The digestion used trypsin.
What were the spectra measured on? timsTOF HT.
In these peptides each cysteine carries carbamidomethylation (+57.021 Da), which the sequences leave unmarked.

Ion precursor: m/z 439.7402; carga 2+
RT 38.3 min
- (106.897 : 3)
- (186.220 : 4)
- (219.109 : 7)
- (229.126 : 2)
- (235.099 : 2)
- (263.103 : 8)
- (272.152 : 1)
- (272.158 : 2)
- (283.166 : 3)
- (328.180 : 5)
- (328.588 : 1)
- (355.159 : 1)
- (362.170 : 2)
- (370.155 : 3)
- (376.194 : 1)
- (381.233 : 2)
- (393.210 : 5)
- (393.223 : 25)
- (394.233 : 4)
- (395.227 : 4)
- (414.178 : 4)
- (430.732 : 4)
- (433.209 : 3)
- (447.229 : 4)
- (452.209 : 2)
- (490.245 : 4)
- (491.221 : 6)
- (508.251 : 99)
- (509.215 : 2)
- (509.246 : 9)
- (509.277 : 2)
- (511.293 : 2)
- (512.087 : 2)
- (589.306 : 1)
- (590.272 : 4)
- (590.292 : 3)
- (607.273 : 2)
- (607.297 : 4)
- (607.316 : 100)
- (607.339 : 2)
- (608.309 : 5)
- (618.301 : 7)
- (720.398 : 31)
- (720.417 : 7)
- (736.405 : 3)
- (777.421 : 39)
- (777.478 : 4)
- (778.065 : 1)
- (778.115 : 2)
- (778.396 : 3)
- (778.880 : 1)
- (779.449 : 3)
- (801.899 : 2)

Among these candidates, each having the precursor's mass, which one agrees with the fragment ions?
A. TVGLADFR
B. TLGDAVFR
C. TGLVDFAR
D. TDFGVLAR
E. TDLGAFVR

Candidate C: TGLVDFAR.

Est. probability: 0.99
Identified fragments:
- 229.13: y2-NH3
- 263.10: DF internal
- 272.16: b3
- 362.17: VDF internal
- 376.19: y3-NH3
- 393.22: y3
- 430.73: p-H2O^2
- 433.21: VDFA internal
- 490.25: y4-H2O
- 491.22: y4-NH3
- 508.25: y4
- 589.31: y5-H2O
- 590.29: y5-NH3
- 607.32: y5
- 720.40: y6
- 777.42: y7